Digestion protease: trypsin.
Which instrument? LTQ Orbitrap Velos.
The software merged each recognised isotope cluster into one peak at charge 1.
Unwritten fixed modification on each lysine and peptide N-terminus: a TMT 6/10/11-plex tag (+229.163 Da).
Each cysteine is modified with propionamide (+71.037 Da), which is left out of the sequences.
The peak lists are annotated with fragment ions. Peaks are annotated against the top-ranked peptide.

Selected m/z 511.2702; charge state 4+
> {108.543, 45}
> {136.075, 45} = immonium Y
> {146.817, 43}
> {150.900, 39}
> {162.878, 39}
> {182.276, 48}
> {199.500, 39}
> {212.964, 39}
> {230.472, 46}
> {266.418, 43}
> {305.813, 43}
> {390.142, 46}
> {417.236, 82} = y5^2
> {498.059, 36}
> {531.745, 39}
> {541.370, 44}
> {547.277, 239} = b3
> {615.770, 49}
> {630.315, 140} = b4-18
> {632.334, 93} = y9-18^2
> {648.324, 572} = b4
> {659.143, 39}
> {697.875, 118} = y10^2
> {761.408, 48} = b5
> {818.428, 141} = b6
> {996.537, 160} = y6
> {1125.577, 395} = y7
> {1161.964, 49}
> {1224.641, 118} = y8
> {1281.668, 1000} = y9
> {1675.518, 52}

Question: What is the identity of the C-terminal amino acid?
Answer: Arginine, i.e. R.

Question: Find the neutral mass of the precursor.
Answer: 2041.052 Da, where the mass equals 4 times (m/z − 1.00728).

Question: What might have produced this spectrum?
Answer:
#1 AMDTLGVEYGDKER [confident]

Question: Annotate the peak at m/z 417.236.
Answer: mz=417.236; ion=y5^2; description=the last 5 residues (GDKER), charge 2+